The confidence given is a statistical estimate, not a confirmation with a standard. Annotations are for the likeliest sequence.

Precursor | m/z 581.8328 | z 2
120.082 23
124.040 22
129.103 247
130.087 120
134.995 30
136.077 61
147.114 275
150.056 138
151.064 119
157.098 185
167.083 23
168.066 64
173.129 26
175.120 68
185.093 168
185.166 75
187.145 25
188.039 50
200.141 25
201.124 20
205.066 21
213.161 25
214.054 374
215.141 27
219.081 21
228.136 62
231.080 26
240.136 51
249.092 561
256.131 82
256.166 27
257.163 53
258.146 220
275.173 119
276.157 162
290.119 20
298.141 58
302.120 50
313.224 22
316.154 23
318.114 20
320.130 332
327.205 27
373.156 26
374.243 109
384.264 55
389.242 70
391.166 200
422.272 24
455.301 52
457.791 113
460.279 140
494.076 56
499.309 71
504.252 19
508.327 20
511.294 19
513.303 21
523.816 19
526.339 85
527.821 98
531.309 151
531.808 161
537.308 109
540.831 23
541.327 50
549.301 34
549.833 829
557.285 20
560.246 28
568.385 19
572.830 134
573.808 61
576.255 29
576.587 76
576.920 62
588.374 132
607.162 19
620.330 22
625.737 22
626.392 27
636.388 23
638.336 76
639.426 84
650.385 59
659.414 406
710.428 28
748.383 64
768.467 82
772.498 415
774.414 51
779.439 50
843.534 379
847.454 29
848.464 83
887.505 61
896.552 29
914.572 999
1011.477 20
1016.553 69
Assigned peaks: 147.114 = y1; 276.157 = y2; 389.242 = y3; 460.279 = y4; 588.374 = y5; 659.414 = y6; 772.498 = y7; 843.534 = y8; 422.272 = y8^2; 914.572 = y9; 457.791 = y9^2; 531.309 = y10^2; 249.092 = b2; 320.130 = b3; 391.166 = b4; 504.252 = b5; 887.505 = b9; 1016.553 = b10; 129.103 = y1-H2O; 130.087 = y1-NH3; 258.146 = y2-H2O; 499.309 = y10-CH4SO^2; 185.093 = b2-CH4SO; 231.080 = b2-H2O; 256.131 = b3-CH4SO; 302.120 = b3-H2O; 373.156 = b4-H2O; 511.294 = b6-CH4SO; 710.428 = b8-CH4SO; 549.833 = parent-CH4SO^2; 572.830 = parent-H2O^2; 200.141 = internal AK; 219.081 = internal M[Oxidation]A; 256.166 = internal AAL; 290.119 = internal M[Oxidation]AA; 313.224 = internal LAK; 327.205 = internal AALA; 384.264 = internal ALAK; 531.808 = y10^2 isotope
Rank 1: TM[Oxidation]AALAKAIEK (confidence 99%)
Modifications: oxidation on M2 | Molecular formula: C50H91N13O16S | Theoretical neutral mass: 1161.6427 Da | Bond coverage: 10 of 10 | Protein's organism: Homo sapiens

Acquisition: Source organism: Homo sapiens. The digesting enzyme was trypsin. Frag. method: HCD.